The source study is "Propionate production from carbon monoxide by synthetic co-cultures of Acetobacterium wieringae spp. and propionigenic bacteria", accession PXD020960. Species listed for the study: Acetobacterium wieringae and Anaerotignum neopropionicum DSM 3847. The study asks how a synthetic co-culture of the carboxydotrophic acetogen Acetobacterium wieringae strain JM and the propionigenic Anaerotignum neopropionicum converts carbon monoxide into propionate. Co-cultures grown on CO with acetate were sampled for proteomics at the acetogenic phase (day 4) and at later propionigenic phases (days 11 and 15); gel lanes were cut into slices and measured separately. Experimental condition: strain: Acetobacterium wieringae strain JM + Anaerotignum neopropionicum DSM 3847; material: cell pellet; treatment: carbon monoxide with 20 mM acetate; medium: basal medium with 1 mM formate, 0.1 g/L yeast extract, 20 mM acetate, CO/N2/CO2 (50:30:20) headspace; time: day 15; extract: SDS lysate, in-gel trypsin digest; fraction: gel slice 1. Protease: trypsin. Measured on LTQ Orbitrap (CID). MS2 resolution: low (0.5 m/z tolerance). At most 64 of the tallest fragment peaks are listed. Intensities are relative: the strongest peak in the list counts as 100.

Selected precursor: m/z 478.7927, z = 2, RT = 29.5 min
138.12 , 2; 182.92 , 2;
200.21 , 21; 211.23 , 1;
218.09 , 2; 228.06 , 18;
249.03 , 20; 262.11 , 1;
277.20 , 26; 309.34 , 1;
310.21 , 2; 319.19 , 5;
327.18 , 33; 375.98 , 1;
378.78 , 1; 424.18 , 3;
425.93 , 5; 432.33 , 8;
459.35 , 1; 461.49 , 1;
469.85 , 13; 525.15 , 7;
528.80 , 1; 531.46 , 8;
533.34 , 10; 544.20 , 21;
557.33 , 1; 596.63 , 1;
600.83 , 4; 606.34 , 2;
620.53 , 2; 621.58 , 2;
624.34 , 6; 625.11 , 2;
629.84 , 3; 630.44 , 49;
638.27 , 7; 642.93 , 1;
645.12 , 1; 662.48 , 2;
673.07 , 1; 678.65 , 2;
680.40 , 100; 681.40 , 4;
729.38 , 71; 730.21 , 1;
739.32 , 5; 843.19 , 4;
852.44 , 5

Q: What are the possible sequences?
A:
1. NLVVVLGDK (99%)

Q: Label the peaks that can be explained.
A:
a2	200.21
b2	228.06
y3	319.19
b3	327.18
y4	432.33
prec-H2O++	469.85
b5	525.15
y5	531.46
y6	630.44
b6	638.27
y7	729.38
y7 isotope	730.21

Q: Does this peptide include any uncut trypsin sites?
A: No missed cleavages.

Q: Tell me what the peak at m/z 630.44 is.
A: The ion y6 gives the peak at m/z 630.44; it corresponds to the last 6 residues (VVLGDK), charge 1+.